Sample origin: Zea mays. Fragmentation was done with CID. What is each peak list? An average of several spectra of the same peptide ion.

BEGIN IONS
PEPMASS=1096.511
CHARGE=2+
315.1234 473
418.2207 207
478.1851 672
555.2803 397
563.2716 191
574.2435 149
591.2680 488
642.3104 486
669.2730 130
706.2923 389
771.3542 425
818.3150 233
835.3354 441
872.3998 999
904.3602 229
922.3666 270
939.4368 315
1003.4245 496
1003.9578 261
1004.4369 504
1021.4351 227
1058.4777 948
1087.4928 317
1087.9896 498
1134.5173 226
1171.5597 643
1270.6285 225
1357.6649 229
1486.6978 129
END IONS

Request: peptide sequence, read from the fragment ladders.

The neutral mass of the precursor (m/z 1096.511, 2+) is 2191.007 Da.

Here is the y series, read from the C-terminus and starting from water plus a proton (19.018):
y ion 418.2207: +399.2029 = an open gap
y ion 555.2803: +137.0596 = H
y ion 642.3104: +87.0301 = S
y ion 771.3542: +129.0438 = E
y ion 872.3998: +101.0456 = T
y ion 1058.4777: +186.0779 = W
y ion 1171.5597: +113.0820 = L/I
y ion 1270.6285: +99.0688 = V
y ion 1357.6649: +87.0364 = S
y ion 1486.6978: +129.0329 = E
Whole peptide (MH+) minus the last y ion: 705.32 = an open gap

b fragments, read from the N-terminus, starting with one proton (1.007):
b ion 315.1234: +314.1161 = an open gap
b ion 478.1851: +163.0617 = Y
b ion 591.2680: +113.0829 = L/I
b ion 706.2923: +115.0243 = D
b ion 835.3354: +129.0431 = E
b ion 922.3666: +87.0312 = S
b ion 1021.4351: +99.0685 = V
b ion 1134.5173: +113.0822 = L/I

So far the sequence reads [314.1161]YLDESVLWTESH[399.2029], with masses in place of the unread parts. Each L may be isoleucine.

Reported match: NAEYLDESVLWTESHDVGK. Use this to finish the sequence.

Gap 314.1161 -> NAE (314.123)
Gap 399.2029 -> DVGK (399.212)
Calculated mass 2191.007 Da; observed 2191.007 Da.

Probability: 99%
Fragment matches: 418.2207 = y4, 555.2803 = y5 +H, 642.3104 = y6 +S, 771.3542 = y7 +E, 872.3998 = y8 +T, 1058.4777 = y9 +W, 1171.5597 = y10 +L, 1270.6285 = y11 +V, 1357.6649 = y12 +S, 1486.6978 = y13 +E, 939.4368 = y16++ +YLD, 1003.9578 = y17++ +E, 315.1234 = b3 +NAE, 478.1851 = b4 +Y, 591.2680 = b5 +L, 706.2923 = b6 +D, 835.3354 = b7 +E, 922.3666 = b8 +S, 1021.4351 = b9 +V, 1134.5173 = b10 +L, 574.2435 = b5-NH3, 818.3150 = b7-NH3, 904.3602 = b8-H2O, 1003.4245 = b9-H2O, 563.2716 = a5, 1087.4928 = parent-H2O++, 1087.9896 = parent-NH3++, 1004.4369 = b9-H2O iso1